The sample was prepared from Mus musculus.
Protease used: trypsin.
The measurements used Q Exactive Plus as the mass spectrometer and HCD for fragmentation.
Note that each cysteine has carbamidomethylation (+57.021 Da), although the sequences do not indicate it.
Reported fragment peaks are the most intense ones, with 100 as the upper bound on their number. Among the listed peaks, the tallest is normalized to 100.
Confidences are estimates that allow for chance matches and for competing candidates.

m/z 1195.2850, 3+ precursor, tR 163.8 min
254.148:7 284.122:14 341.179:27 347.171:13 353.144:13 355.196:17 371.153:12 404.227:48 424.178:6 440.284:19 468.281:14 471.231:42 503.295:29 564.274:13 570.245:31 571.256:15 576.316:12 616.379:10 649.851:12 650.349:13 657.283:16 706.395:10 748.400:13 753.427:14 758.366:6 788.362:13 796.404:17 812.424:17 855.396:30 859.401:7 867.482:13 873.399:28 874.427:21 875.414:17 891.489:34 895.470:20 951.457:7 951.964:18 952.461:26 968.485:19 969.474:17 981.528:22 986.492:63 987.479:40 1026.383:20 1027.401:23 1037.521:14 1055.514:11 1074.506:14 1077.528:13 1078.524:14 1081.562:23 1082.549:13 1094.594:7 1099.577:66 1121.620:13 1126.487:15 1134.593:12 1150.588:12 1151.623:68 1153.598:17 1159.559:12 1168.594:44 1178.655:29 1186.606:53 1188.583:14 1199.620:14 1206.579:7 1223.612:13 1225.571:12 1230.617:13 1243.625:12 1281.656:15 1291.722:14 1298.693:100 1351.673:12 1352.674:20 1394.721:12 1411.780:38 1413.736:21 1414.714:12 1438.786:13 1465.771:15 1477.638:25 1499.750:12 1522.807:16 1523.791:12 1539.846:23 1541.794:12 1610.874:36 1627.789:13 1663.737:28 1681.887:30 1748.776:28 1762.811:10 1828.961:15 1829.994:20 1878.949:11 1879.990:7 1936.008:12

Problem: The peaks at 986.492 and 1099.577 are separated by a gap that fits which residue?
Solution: Difference 113.085, in line with leucine or isoleucine (L/I) (residue mass 113.084).

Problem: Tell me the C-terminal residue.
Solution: Lysine (K)

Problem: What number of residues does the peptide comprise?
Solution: Residue count: 34.

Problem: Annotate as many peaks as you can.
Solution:
  404.227 y3 +WAK
  503.295 y4 +V
  616.379 y5 +L
  753.427 y6 +H
  867.482 y7 +N
  981.528 y8 +N
  1094.594 y9 +L
  1151.623 y10 +G
  576.316 y10^2
  1298.693 y11 +F
  649.851 y11^2
  1411.780 y12 +I
  706.395 y12^2
  1539.846 y13 +Q
  1610.874 y14 +A
  1681.887 y15 +A
  1828.961 y16 +F
  1199.620 y22^2
  355.196 b4
  468.281 b5 +I
  873.399 b9
  986.492 b10 +I
  1099.577 b11 +L
  1186.606 b12 +S
  1627.789 b17
  1134.593 y10-NH3
  1281.656 y11-NH3
  1522.807 y13-NH3
  855.396 b9-H2O
  968.485 b10-H2O
  1081.562 b11-H2O
  1168.594 b12-H2O
  440.284 a5
  284.122 int PEG
  347.171 int AQF
  371.153 int SPEG
  570.245 int PEGSAQ
  650.349 y11^2 iso1

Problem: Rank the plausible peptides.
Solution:
1) LPSGIGCSTILSPEGSAQFAAQIFGLNNHLVWAK | 99%